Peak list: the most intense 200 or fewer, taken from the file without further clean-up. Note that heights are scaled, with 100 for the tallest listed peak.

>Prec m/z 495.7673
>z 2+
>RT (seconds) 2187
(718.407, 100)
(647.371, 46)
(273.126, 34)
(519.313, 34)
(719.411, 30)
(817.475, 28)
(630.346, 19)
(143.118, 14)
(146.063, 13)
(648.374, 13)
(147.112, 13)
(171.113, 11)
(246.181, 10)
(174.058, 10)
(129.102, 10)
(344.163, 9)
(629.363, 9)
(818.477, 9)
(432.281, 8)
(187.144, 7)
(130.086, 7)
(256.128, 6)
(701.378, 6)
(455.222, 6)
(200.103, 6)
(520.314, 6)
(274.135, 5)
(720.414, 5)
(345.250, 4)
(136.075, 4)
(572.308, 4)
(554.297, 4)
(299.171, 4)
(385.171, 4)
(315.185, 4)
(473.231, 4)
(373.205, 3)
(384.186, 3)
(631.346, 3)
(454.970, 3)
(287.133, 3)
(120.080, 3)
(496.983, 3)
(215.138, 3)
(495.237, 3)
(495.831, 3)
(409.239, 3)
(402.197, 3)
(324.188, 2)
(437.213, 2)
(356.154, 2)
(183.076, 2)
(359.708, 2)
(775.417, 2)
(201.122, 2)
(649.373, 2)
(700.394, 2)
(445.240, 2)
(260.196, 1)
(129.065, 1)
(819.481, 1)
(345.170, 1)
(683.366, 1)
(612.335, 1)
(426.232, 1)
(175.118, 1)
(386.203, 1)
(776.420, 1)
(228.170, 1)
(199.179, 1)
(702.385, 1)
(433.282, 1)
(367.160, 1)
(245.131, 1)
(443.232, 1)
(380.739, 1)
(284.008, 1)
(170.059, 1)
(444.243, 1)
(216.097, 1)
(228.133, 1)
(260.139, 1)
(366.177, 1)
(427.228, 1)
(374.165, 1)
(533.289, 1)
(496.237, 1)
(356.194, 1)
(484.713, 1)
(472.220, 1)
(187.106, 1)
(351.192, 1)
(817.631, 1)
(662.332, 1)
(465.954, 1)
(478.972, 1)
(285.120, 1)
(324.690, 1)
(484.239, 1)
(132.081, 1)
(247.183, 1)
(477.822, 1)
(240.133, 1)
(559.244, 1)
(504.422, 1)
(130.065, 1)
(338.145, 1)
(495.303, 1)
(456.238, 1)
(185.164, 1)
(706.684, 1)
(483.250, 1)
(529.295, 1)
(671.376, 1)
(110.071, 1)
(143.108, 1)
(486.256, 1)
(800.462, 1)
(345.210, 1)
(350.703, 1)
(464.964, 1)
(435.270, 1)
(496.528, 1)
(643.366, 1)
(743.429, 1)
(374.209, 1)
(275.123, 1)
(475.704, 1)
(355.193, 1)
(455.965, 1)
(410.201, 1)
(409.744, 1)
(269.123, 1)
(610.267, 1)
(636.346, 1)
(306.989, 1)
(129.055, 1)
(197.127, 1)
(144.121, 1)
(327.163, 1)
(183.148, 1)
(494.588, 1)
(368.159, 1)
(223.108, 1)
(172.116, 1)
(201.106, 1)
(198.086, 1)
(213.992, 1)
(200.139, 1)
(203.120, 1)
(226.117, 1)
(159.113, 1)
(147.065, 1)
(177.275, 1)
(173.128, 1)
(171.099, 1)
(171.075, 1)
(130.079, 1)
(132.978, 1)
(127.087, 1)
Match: (ac)-MVAQSSVVK
Conf.: 0.99
Matched intensity: 78% | Observed mass: 989.520 Da
Annotation: 147.112: y(1) | 246.181: y(2) | 345.250: y(3) | 432.281: y(4) | 519.313: y(5) | 647.371: y(6) | 324.188: y(6) 2+ | 718.407: y(7) | 359.708: y(7) 2+ | 817.475: y(8) | 409.239: y(8) 2+ | 174.058: b(1) | 273.126: b(2) | 344.163: b(3) | 472.220: b(4) | 129.102: y(1)-H2O | 130.086: y(1)-NH3 | 228.170: y(2)-H2O | 629.363: y(6)-H2O | 630.346: y(6)-NH3 | 315.185: y(6)-H2O 2+ | 700.394: y(7)-H2O | 701.378: y(7)-NH3 | 350.703: y(7)-H2O 2+ | 351.192: y(7)-NH3 2+ | 146.063: a(1) | 245.131: a(2) | 143.118: int VA-CO | 159.113: int SV-CO | 171.113: int VA | 187.106: int SV | 198.086: int QS-H2O | 200.103: int AQ | 216.097: int QS | 269.123: int AQS-H2O | 287.133: int AQS | 299.171: int VAQ | 373.205: int SSVV | 374.165: int AQSS | 386.203: int VAQS | 402.197: int QSSV | 144.121: int VA-CO 13C | 147.065: a(1) 13C | 172.116: int VA 13C | 201.106: int AQ 13C | 247.183: y(2) 13C | 324.690: y(6) 2+ 13C | 374.209: int SSVV 13C | 409.744: y(8) 2+ 13C | 433.282: y(4) 13C | 520.314: y(5) 13C | 631.346: y(6)-NH3 13C | 648.374: y(6) 13C | 649.373: y(6) 13C2 | 702.385: y(7)-NH3 13C | 719.411: y(7) 13C | 720.414: y(7) 13C2 | 818.477: y(8) 13C | 819.481: y(8) 13C2

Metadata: The sample was obtained from Homo sapiens. Method used for fragmentation: HCD.